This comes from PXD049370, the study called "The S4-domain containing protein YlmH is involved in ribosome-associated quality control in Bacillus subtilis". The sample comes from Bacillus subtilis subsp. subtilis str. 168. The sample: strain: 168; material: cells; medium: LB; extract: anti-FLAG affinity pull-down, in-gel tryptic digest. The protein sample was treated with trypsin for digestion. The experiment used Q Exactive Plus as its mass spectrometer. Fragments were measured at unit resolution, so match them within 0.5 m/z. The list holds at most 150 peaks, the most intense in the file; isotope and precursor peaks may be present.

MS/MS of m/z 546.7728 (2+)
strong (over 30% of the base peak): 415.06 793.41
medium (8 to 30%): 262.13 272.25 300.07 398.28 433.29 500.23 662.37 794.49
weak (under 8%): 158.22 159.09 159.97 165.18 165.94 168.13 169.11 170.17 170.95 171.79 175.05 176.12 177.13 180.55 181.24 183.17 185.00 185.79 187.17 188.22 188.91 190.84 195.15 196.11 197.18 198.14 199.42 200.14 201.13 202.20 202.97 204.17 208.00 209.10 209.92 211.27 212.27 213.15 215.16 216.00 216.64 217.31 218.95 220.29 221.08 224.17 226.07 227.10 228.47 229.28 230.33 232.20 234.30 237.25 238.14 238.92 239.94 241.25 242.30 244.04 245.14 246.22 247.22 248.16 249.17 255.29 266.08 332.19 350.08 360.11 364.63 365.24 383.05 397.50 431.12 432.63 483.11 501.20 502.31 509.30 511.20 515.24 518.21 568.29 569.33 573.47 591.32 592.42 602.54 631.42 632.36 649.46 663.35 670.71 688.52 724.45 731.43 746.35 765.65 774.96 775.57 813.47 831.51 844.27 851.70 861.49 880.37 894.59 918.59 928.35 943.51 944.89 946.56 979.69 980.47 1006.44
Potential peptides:
* LWMAEN(deam)TVK (90%)
Mass error: -1.0 ppm
Matched intensity: 47%
Cleavages seen: 5 of 8
From protein: Putative TrmH family tRNA/rRNA methyltransferase YacO (yacO, Q06753)
Taxon: Bacillus subtilis
Peak identities:
m/z 246.22: y2
m/z 591.32: y5
m/z 662.37: y6
m/z 793.41: y7
m/z 300.07: b2
m/z 431.12: b3
m/z 502.31: b4
m/z 631.42: b5
m/z 272.25: a2
m/z 592.42: y5 isotope
m/z 632.36: b5 isotope
m/z 663.35: y6 isotope
m/z 794.49: y7 isotope